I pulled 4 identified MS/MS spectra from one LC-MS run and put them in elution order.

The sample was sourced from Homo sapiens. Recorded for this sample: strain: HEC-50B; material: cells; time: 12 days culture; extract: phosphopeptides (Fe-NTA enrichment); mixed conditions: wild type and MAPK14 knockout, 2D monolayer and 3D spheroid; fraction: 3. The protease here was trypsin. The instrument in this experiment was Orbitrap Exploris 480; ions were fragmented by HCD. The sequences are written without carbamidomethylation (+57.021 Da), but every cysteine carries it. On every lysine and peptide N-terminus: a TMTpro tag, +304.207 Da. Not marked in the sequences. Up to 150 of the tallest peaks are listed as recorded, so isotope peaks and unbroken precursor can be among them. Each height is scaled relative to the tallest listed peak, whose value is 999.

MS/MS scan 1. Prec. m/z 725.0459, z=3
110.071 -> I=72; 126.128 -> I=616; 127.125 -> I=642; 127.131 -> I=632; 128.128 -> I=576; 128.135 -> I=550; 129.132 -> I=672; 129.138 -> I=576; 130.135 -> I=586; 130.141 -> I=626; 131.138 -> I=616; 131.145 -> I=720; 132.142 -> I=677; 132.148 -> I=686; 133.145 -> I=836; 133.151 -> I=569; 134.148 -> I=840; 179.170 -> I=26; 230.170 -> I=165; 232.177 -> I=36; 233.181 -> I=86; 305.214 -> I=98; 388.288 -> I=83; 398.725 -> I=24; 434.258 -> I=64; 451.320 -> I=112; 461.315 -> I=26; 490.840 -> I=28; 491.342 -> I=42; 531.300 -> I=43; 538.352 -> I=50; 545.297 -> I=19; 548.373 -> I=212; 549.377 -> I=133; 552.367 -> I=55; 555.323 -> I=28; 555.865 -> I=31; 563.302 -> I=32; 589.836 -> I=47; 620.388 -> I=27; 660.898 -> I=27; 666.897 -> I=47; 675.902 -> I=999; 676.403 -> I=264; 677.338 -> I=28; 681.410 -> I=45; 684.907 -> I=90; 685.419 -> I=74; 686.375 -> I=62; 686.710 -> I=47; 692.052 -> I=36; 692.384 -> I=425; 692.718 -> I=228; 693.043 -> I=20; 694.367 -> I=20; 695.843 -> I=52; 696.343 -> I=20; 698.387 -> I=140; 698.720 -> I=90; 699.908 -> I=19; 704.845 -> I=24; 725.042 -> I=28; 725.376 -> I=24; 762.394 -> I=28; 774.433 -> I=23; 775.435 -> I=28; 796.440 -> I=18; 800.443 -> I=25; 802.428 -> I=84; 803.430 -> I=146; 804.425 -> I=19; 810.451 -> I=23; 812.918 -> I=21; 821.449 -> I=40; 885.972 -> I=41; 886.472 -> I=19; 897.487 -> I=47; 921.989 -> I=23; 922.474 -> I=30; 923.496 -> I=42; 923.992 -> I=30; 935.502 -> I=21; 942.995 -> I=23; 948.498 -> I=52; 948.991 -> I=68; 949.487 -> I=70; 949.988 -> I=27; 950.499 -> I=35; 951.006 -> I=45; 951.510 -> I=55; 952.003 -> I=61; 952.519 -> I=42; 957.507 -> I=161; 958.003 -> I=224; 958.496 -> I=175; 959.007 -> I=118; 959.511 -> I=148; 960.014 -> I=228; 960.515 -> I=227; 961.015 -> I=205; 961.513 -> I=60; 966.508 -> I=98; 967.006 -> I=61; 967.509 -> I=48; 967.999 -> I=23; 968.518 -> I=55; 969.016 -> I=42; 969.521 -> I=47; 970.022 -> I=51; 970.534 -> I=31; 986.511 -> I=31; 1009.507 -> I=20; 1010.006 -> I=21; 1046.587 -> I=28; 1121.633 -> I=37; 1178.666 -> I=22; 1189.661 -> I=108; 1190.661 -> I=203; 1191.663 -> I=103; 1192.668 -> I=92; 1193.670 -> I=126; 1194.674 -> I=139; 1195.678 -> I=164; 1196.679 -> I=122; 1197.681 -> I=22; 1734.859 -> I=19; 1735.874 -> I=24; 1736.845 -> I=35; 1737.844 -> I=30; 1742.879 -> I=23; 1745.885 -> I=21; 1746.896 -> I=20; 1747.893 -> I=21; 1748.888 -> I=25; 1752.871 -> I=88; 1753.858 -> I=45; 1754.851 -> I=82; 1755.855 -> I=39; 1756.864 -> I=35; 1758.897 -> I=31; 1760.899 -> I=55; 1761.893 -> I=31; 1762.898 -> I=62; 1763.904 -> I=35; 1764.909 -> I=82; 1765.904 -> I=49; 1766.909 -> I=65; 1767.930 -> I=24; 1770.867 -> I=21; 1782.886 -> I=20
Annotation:
mz,ion
451.32,y_1 +K
552.37,y_2 +T
681.41,y_3 +E
810.45,y_4 +E
897.49,y_5 +S
434.26,b_1 +E
563.30,b_2 +E
677.34,b_3 +N
555.32,b_4++ +K
966.51,y_6-H3PO4
699.91,y_7-H3PO4++
821.45,y_9-H3PO4++
545.30,b_2-H2O
1178.67,b_5-H3PO4
589.84,b_5-H3PO4++
762.39,b_8-H3PO4++
812.92,b_9-H3PO4++
692.38,parent-H3PO4+++
725.04,parent+++
305.21,whole tag
126.13,tag reporter
127.13,tag reporter
127.13,tag reporter
128.13,tag reporter
128.14,tag reporter
129.13,tag reporter
129.14,tag reporter
130.14,tag reporter
130.14,tag reporter
131.14,tag reporter
131.15,tag reporter
132.14,tag reporter
132.15,tag reporter
133.15,tag reporter
133.15,tag reporter
134.15,tag reporter
692.72,parent-H3PO4+++ iso1
725.38,parent+++ iso1
967.51,y_6-H3PO4 iso1
968.52,y_6-H3PO4 iso2
969.52,y_6-H3PO4 iso3
Possible peptides:
- EENKS(+79.97)SEETK (confidence 0.99)
Theoretical neutral mass: 2172.1133 Da
Precursor mass error: +1.2 ppm
Explained intensity: 60%
Organism: Homo sapiens

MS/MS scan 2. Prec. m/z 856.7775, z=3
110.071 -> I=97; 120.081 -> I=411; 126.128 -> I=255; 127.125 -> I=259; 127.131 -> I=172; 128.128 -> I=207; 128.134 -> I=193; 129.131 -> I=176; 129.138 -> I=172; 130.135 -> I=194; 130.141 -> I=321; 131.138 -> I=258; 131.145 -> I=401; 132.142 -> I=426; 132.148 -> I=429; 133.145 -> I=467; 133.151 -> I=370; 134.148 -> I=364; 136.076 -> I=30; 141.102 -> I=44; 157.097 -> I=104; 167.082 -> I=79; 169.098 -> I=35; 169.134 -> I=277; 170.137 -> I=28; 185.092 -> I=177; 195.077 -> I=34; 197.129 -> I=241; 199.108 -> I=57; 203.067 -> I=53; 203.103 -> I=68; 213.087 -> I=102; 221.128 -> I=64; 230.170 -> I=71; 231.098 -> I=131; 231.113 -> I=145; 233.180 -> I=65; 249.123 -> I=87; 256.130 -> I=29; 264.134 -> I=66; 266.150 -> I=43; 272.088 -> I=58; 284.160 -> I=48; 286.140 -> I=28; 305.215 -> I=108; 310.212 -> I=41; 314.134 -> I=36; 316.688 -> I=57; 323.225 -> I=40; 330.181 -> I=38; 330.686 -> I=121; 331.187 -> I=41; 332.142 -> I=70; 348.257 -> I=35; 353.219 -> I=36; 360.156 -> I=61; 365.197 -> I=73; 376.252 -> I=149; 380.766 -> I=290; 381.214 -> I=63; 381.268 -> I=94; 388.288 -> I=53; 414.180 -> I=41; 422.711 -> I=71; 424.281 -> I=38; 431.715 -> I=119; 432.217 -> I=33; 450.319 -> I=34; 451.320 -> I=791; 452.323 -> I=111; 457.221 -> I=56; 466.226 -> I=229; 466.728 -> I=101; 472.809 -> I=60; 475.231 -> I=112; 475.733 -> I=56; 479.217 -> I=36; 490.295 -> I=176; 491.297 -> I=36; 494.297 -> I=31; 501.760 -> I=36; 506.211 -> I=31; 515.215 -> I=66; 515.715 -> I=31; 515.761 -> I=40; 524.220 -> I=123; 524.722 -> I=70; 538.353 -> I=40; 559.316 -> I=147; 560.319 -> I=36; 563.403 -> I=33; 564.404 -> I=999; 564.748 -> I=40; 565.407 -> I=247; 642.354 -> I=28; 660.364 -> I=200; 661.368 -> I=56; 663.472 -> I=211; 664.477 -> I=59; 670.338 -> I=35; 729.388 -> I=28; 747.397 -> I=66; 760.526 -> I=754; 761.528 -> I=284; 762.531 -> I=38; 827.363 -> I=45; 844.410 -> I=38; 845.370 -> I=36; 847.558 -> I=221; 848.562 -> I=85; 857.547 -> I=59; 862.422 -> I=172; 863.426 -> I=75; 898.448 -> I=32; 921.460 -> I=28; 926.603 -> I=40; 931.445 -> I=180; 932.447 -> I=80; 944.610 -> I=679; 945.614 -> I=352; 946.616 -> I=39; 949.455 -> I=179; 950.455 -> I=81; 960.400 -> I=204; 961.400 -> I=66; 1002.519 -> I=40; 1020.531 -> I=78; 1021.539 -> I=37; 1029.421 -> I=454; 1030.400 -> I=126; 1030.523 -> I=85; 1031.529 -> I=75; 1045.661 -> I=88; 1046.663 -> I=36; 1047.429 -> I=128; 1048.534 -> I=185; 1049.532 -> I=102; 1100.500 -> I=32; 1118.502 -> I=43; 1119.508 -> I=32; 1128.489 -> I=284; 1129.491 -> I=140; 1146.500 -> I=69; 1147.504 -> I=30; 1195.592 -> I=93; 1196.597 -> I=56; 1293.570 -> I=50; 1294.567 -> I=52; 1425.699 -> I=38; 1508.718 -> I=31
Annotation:
mz,ion
451.32,y_1 +K
564.40,y_2 +L
663.47,y_3 +V
760.53,y_4 +P
380.77,y_4++
847.56,y_5 +S
424.28,y_5++
944.61,y_6 +P
472.81,y_6++
1045.66,y_7 +T
376.25,b_1 +A
490.30,b_2 +N
845.37,b_5 +S(+79.97)TS
960.40,b_6 +D
1047.43,b_7 +S
1146.50,b_8 +V
1293.57,b_9 +F
926.60,y_6-H2O
559.32,b_3-H3PO4
660.36,b_4-H3PO4
747.40,b_5-H3PO4
827.36,b_5-H2O
862.42,b_6-H3PO4
949.46,b_7-H3PO4
1029.42,b_7-H2O
1030.40,b_7-NH3
1128.49,b_8-H2O
1195.59,b_9-H3PO4
348.26,a_1
1118.50,a_8
157.10,internal-PS-CO
167.08,internal-PS-H2O
169.13,internal-PV-CO
185.09,internal-PS
197.13,internal-PV
199.11,internal-TP
203.07,internal-SD
203.10,internal-TE-CO
213.09,internal-TE-H2O
221.13,internal-FT-CO
231.10,internal-TE
231.11,internal-FT-H2O
249.12,internal-FT
266.15,internal-SPV-H2O
284.16,internal-SPV
286.14,internal-TPS
310.21,internal-PVL
314.13,internal-TET-H2O
332.14,internal-TET
381.21,internal-PSPV
479.22,internal-FTET
494.30,internal-PSPVL
120.08,imm. F
305.22,whole tag
126.13,tag reporter
127.13,tag reporter
127.13,tag reporter
128.13,tag reporter
128.13,tag reporter
129.13,tag reporter
129.14,tag reporter
130.14,tag reporter
130.14,tag reporter
131.14,tag reporter
131.15,tag reporter
132.14,tag reporter
132.15,tag reporter
133.15,tag reporter
133.15,tag reporter
134.15,tag reporter
170.14,internal-PV-CO iso1
381.27,y_4++ iso1
452.32,y_1 iso1
491.30,b_2 iso1
560.32,b_3-H3PO4 iso1
565.41,y_2 iso1
661.37,b_4-H3PO4 iso1
664.48,y_3 iso1
761.53,y_4 iso1
762.53,y_4 iso2
848.56,y_5 iso1
863.43,b_6-H3PO4 iso1
945.61,y_6 iso1
946.62,y_6 iso2
950.46,b_7-H3PO4 iso1
961.40,b_6 iso1
1046.66,y_7 iso1
1119.51,a_8 iso1
1129.49,b_8-H2O iso1
1147.50,b_8 iso1
1196.60,b_9-H3PO4 iso1
1294.57,b_9 iso1
Possible peptides:
- ANS(+79.97)TSDSVFTETPSPVLK (confidence 0.95)
Theoretical neutral mass: 2567.3017 Da
Precursor mass error: +3.5 ppm
Explained intensity: 82%
Organism: Homo sapiens

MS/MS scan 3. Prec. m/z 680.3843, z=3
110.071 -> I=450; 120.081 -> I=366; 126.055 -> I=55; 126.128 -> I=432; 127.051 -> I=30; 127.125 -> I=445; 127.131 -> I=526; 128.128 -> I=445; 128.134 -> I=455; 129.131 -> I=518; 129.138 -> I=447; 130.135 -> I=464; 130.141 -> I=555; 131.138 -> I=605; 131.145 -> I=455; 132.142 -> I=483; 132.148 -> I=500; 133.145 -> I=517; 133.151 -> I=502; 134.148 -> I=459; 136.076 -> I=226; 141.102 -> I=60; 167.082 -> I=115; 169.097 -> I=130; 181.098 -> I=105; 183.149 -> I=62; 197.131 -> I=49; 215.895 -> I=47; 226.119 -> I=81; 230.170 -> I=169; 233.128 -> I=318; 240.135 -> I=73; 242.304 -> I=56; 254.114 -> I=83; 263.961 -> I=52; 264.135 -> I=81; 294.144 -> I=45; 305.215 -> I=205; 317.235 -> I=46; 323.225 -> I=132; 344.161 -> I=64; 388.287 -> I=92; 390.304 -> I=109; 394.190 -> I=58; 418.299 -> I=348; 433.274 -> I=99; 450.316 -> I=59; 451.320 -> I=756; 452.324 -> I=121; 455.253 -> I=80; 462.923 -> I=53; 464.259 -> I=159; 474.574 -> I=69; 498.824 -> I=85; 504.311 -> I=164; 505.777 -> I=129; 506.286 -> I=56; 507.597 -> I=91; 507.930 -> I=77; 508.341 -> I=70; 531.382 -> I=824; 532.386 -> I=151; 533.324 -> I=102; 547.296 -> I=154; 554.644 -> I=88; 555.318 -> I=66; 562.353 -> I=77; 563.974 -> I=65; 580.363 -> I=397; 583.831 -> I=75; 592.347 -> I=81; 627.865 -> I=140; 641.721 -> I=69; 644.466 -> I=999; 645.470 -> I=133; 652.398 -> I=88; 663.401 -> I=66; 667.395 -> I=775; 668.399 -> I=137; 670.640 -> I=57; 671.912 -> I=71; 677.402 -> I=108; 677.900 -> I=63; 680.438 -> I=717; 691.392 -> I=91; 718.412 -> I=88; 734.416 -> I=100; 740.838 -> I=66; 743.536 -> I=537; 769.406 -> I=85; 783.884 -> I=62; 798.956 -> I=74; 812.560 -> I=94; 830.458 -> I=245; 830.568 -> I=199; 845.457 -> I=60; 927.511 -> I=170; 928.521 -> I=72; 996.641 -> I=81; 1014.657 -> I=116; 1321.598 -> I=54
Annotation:
mz,ion
451.32,y_1 +K
580.36,y_2 +E
667.40,y_3 +S
830.46,y_4 +Y
927.51,y_5 +P
464.26,y_5++
418.30,b_1 +L
531.38,b_2 +L
644.47,b_3 +I
743.54,b_4 +V
830.57,b_5 +S
562.35,y_2-H2O
455.25,y_5-H2O++
505.78,y_6-H3PO4++
812.56,b_5-H2O
1014.66,b_7-H3PO4
390.30,a_1
136.08,imm. Y
305.22,whole tag
126.13,tag reporter
127.13,tag reporter
127.13,tag reporter
128.13,tag reporter
128.13,tag reporter
129.13,tag reporter
129.14,tag reporter
130.14,tag reporter
130.14,tag reporter
131.14,tag reporter
131.15,tag reporter
132.14,tag reporter
132.15,tag reporter
133.15,tag reporter
133.15,tag reporter
134.15,tag reporter
452.32,y_1 iso1
532.39,b_2 iso1
645.47,b_3 iso1
668.40,y_3 iso1
928.52,y_5 iso1
Possible peptides:
- LLIVSTT(+79.97)PYSEK (confidence 0.95)
Theoretical neutral mass: 2038.1249 Da
Precursor mass error: +3.0 ppm
Explained intensity: 70%
Organism: Homo sapiens

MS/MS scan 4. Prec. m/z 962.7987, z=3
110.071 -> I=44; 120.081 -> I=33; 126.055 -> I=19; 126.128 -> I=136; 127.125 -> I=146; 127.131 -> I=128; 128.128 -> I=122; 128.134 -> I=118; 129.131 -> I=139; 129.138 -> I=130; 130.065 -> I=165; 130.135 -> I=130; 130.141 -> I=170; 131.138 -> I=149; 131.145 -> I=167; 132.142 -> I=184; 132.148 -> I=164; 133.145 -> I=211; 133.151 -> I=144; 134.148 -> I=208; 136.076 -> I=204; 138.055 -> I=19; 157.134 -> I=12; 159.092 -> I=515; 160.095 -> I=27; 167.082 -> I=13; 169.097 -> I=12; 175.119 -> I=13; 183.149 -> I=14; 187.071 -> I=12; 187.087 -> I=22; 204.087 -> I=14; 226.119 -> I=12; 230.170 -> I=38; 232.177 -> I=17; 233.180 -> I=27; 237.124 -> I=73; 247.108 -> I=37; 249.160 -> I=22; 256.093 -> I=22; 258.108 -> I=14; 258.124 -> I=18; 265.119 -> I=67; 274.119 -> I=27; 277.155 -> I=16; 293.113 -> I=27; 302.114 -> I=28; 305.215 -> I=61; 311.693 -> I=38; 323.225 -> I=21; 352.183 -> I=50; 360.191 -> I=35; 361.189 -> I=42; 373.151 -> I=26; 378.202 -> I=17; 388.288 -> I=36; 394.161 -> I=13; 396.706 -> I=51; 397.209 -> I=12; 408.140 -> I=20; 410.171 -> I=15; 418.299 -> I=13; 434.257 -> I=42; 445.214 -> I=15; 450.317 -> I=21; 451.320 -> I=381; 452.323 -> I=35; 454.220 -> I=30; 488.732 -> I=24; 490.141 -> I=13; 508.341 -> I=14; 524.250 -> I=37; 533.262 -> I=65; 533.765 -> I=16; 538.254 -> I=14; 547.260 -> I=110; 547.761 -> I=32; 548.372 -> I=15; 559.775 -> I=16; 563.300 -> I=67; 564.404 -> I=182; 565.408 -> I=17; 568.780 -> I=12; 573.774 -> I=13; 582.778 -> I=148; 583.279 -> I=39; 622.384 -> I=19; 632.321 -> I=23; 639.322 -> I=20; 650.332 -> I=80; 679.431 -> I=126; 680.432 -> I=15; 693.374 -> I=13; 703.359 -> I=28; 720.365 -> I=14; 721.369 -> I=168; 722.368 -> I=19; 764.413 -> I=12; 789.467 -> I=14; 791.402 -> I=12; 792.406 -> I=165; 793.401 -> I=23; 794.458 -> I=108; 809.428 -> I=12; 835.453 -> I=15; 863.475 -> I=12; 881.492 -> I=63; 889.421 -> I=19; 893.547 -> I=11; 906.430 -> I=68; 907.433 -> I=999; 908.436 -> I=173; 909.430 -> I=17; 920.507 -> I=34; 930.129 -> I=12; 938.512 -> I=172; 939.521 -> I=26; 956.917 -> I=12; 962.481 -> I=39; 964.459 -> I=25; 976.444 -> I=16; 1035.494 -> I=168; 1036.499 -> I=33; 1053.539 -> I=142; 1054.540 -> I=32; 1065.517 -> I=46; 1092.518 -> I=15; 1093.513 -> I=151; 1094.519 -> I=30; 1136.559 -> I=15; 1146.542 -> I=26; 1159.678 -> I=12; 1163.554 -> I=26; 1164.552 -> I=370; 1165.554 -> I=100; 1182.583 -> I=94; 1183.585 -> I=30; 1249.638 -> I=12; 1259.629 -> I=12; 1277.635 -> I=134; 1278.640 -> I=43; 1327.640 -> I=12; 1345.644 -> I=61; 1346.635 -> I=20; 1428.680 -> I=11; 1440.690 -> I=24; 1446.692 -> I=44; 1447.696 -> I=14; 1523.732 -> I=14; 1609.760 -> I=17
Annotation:
mz,ion
451.32,y_1 +K
564.40,y_2 +L
679.43,y_3 +D
794.46,y_4 +D
881.49,y_5 +S
938.51,y_6 +G
1053.54,y_7 +D
1182.58,y_8 +E
1345.64,y_9 +Y
1446.69,y_10 +T
1609.76,y_11 +Y
434.26,b_1 +E
563.30,b_2 +E
650.33,b_3 +S
721.37,b_4 +A
792.41,b_5 +A
907.43,b_6 +D
1093.51,b_7 +W
1164.55,b_8 +A
1277.64,b_9 +L
1440.69,b_10 +Y
863.48,y_5-H2O
920.51,y_6-H2O
1327.64,y_9-H2O
1428.68,y_10-H2O
632.32,b_3-H2O
703.36,b_4-H2O
889.42,b_6-H2O
1146.54,b_8-H2O
1259.63,b_9-H2O
1523.73,b_11-H2O
693.37,a_4
764.41,a_5
1065.52,a_7
1136.56,a_8
1249.64,a_9
187.07,internal-AD
237.12,internal-YT-CO
247.11,internal-YT-H2O
249.16,internal-LY-CO
258.11,internal-AAD
258.12,internal-WA
265.12,internal-YT
274.12,internal-DW-CO
277.16,internal-LY
293.11,internal-YE
302.11,internal-DW
360.19,internal-LYT-H2O
373.15,internal-ADW
378.20,internal-LYT
394.16,internal-TYE
408.14,internal-YED
136.08,imm. Y
159.09,imm. W
305.22,whole tag
126.13,tag reporter
127.13,tag reporter
127.13,tag reporter
128.13,tag reporter
128.13,tag reporter
129.13,tag reporter
129.14,tag reporter
130.14,tag reporter
130.14,tag reporter
131.14,tag reporter
131.15,tag reporter
132.14,tag reporter
132.15,tag reporter
133.15,tag reporter
133.15,tag reporter
134.15,tag reporter
160.10,imm. W iso1
452.32,y_1 iso1
565.41,y_2 iso1
680.43,y_3 iso1
722.37,b_4 iso1
908.44,b_6 iso1
939.52,y_6 iso1
1054.54,y_7 iso1
1094.52,b_7 iso1
1165.55,b_8 iso1
1183.59,y_8 iso1
1278.64,b_9 iso1
1447.70,y_10 iso1
Possible peptides:
- EESAADWALYTYEDGSDDLK (confidence 0.99)
Theoretical neutral mass: 2885.3740 Da
Precursor mass error: +0.1 ppm
Explained intensity: 80%
Organism: Homo sapiens